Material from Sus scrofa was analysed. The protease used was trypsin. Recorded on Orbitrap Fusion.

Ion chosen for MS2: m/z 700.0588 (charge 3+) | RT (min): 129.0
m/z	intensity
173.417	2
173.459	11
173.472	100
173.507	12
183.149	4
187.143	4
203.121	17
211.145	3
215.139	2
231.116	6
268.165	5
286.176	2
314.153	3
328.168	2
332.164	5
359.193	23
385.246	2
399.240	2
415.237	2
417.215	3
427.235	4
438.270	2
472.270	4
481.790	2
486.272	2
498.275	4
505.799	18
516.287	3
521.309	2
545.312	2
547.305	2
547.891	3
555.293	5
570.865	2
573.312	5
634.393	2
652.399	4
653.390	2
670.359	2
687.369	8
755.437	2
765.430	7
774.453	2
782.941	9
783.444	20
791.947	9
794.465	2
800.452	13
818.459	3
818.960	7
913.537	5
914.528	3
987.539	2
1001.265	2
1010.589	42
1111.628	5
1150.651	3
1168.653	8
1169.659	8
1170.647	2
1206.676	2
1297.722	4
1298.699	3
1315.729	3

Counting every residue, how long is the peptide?
It has 20 residues.

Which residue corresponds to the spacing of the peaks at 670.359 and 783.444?
With a residue mass of 113.084, leucine or isoleucine (L/I) matches the gap of 113.085.

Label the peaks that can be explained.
{"internal-PL-CO": 183.149, "internal-TI-CO": 187.143, "a(2)": 203.121, "internal-PL": 211.145, "internal-TI": 215.139, "b(2)": 231.116, "internal-PGL": 268.165, "internal-TIA": 286.176, "b(3)-H2O": 314.153, "b(3)": 332.164, "y(3)": 359.193, "internal-PGLF": 415.237, "internal-MTIA": 417.215, "b(4)-H2O": 427.235, "internal-PLLN": 438.270, "b(5)-H2O": 498.275, "y(9)++": 505.799, "b(5)": 516.287, "internal-PLLNTL": 652.399, "b(7)": 670.359, "y(6)": 687.369, "b(8)-H2O": 765.430, "y(15)-H2O++": 782.941, "b(8)": 783.444, "y(15)++": 791.947, "y(7)": 800.452, "y(16)-H2O++": 818.459, "y(16)-NH3++": 818.960, "y(8)": 913.537, "b(10)": 987.539, "y(9)": 1010.589, "y(10)": 1111.628, "y(11)-H2O": 1150.651, "y(11)": 1168.653, "y(11) iso1": 1169.659, "y(12)-H2O": 1297.722, "y(12)": 1315.729}

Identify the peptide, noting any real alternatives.
VMTIAPGLFGTPLLNTLPDK (confidence 99%)

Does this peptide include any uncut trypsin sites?
Missed sites: 0.

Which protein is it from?
3-hydroxyacyl-CoA dehydrogenase type-2 (HSD17B10, A0A8D1WB63), residues 225 to 244.

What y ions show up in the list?
y3, y6, y7, y8, y9, y10, y11, y12 and y15.

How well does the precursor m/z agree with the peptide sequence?
The theoretical m/z is 700.0587, which gives an error of +0.1 ppm.